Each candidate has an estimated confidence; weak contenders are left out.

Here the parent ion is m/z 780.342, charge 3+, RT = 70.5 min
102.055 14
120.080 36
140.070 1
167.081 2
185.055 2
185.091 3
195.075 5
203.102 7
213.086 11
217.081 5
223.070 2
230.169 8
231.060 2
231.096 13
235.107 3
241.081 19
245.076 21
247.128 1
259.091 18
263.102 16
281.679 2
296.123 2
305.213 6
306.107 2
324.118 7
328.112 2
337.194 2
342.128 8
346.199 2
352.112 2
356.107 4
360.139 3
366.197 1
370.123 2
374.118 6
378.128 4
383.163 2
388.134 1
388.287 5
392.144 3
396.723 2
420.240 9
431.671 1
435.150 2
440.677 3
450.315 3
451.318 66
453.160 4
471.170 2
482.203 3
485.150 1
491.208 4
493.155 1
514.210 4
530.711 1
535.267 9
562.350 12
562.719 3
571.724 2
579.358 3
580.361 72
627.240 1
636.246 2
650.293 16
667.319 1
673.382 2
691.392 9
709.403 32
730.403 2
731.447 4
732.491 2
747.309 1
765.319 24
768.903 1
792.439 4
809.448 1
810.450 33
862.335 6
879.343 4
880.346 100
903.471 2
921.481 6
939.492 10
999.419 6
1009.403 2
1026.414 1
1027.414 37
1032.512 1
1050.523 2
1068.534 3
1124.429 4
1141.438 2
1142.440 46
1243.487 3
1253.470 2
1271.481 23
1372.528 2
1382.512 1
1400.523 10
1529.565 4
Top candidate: [TMTpro]-DDDDDFDEEETEEK[TMTpro]
Estimated probability: 0.99
PTMs: a TMTpro tag on the N-terminus and a TMTpro tag on K14; Explained intensity: 87%; Cleavages seen: 13 of 13; Order taken from the database: none
Peaks accounted for:
y1 +K[TMTpro]	451.318
y2 +E	580.361
y3 +E	709.403
y4 +T	810.450
y5 +E	939.492
y6 +E	1068.534
b1 +[TMTpro]-D	420.240
b2 +D	535.267
b3 +D	650.293
b4 +D	765.319
b5 +D	880.346
b6 +F	1027.414
b7 +D	1142.440
b8 +E	1271.481
b9 +E	1400.523
b10 +E	1529.565
y2-H2O	562.350
y2-H2O^2	281.679
y3-H2O	691.392
y3-H2O^2	346.199
y4-H2O	792.439
y4-H2O^2	396.723
y5-H2O	921.481
y6-H2O	1050.523
b4-H2O	747.309
b5-H2O	862.335
b6-H2O	1009.403
b7-H2O	1124.429
b8-H2O	1253.470
b9-H2O	1382.512
a6	999.419
a8	1243.487
a9	1372.528
int(ET-CO)	203.102
int(ET-H2O)	213.086
int(DE-CO)	217.081
int(DD)	231.060
int(ET)	231.096
int(DF-CO)	235.107
int(EE-H2O)	241.081
int(DE)	245.076
int(EE)	259.091
int(DF)	263.102
int(EET-H2O)	342.128
int(DEE-H2O)	356.107
int(EET)	360.139
int(EEE-H2O)	370.123
int(DEE)	374.118
int(DDF)	378.128
int(EEE)	388.134
int(FDE)	392.144
int(DDDF)	493.155
imm(E)	102.055
imm(F)	120.080
cleaved tag	305.213

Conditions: Sample conditions: fraction: 1. Peptides were generated by digestion with trypsin. Peptides were fragmented with HCD.